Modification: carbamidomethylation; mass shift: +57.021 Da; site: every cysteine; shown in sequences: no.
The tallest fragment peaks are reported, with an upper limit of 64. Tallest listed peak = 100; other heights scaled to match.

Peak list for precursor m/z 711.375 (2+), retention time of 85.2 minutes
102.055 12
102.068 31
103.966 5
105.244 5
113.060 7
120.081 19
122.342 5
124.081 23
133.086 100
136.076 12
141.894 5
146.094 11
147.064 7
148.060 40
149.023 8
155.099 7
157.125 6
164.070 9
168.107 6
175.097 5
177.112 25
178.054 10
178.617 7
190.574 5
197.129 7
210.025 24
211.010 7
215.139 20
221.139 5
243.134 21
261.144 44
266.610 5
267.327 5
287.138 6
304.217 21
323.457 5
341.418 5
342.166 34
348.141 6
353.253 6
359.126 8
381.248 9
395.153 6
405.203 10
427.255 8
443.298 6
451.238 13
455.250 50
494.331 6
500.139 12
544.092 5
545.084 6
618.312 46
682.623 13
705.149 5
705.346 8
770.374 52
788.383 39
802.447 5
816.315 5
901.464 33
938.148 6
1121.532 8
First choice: (+26.02)-ISDIYSTLIEIE 0.90
Mods: an acetaldehyde adduct on the N-terminus
Monoisotopic mass: 1420.7337 Da
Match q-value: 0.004
Protein: Slr1063 protein (slr1063, P72899)
Annotation: imm(E) (102.055), imm(Y) (136.076), y1 (148.060), y2-H2O (243.134), y2 (261.144), b3 (342.166), a4 (427.255), b4 (455.250), b5 (618.312), b6 (705.346), b7-H2O (788.383), b8-H2O (901.464)

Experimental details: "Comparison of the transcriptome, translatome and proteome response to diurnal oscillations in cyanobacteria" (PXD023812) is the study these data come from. The sample is from Synechocystis sp. PCC 6803 substr. GT-I. Bead-beating lysis in 8 M urea/TEAB, DTT/CAA reduction-alkylation, Lys-C then trypsin digestion, C18 Sep-Pak cleanup; nanoLC on 50 cm C18 column, 90 min gradient, Q Exactive HF data-dependent Top 8 acquisition. Digestion protease: trypsin. Acquired on Q Exactive HF with HCD.